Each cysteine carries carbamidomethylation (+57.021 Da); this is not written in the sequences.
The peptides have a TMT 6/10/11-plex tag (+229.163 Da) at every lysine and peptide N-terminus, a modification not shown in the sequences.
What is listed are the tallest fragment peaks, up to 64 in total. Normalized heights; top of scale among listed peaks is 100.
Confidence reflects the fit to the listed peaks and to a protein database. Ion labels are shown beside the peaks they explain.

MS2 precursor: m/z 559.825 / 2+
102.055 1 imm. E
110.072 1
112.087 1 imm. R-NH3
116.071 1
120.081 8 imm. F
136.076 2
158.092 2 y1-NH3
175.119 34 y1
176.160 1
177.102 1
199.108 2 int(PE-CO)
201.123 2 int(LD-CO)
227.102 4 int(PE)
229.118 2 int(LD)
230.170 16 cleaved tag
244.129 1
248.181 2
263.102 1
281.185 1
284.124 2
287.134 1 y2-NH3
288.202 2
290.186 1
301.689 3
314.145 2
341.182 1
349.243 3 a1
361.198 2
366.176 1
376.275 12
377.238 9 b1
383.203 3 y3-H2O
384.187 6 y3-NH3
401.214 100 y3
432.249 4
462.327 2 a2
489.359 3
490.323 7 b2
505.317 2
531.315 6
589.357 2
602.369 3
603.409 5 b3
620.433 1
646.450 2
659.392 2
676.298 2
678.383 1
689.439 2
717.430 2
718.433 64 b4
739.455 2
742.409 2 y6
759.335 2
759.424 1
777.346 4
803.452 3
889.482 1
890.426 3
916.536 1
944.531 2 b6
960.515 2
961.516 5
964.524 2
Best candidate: FLLDPER, probability 90%
Explained intensity: 74%
Backbone bonds with an ion: 5 of 6
Protein match: Flagellar brake protein (DQK91_12635, A0A6P1ZF09)
Likely interfering peptide: M(ox)IVVDITGPEK (3+), giving 376.28 is y1; 505.32 is y2; 589.36 is b3; 602.37 is y3; 659.39 is y4; 803.45 is b5; 916.54 is b6

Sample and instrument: Sample species: Oceanidesulfovibrio marinus. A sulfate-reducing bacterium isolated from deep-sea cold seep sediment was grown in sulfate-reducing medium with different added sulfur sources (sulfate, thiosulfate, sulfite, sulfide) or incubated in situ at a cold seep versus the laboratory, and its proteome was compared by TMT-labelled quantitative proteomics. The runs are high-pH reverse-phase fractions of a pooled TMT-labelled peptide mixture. Proteins were digested with trypsin. MS2 spectra: HCD, acquired on Q Exactive Plus.